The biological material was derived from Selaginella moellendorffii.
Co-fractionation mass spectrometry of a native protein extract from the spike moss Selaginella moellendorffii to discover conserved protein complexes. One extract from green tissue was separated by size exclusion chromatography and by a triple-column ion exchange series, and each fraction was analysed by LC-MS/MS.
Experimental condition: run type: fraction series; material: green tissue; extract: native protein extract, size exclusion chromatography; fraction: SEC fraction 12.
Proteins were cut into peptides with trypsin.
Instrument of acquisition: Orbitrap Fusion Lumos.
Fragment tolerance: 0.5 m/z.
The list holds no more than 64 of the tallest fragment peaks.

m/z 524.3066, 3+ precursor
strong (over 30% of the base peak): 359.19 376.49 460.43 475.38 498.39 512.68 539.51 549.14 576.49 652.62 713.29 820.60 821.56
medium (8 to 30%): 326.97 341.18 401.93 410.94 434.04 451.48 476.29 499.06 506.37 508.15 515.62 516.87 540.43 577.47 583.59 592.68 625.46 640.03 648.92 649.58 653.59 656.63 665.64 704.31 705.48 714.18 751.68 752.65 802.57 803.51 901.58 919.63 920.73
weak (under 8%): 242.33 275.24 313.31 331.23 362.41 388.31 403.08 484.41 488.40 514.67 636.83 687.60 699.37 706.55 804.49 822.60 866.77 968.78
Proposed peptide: KLPSILVDETSIQK (0.99)
Modified residues: none; Elemental formula: C70H123N17O23; Theoretical neutral mass: 1569.8978 Da; Precursor error: +0.1 ppm; Explained intensity: 76%; Bonds covered: 10 of 13; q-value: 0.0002; Protein: Proteasome subunit alpha type (SELMODRAFT_177615, D8S7M6); Species: Selaginella moellendorffii; Observed mass: 1569.898 Da; Order taken from the database: K1-L2, P3-I5
Peak assignments: 242.33 -> b2, 275.24 -> y2, 326.97 -> b6++, 376.49 -> b7++, 388.31 -> y3, 410.94 -> y7++, 434.04 -> b8++, 451.48 -> y8-H2O++, 460.43 -> y8++, 475.38 -> y4, 476.29 -> y4 isotope, 498.39 -> b9++, 516.87 -> y9++, 539.51 -> b5, 540.43 -> b5 isotope, 549.14 -> b10++, 576.49 -> y5, 577.47 -> y5 isotope, 583.59 -> b11-H2O++, 592.68 -> b11++, 640.03 -> b12-H2O++, 648.92 -> b12++, 652.62 -> b6, 653.59 -> b6 isotope, 656.63 -> y12-H2O++, 665.64 -> y12++, 687.60 -> y6-H2O, 705.48 -> y6, 706.55 -> y6 isotope, 713.29 -> b13++, 751.68 -> b7, 752.65 -> b7 isotope, 802.57 -> y7-H2O, 803.51 -> y7-H2O isotope, 820.60 -> y7, 821.56 -> y7 isotope, 866.77 -> b8, 901.58 -> y8-H2O, 919.63 -> y8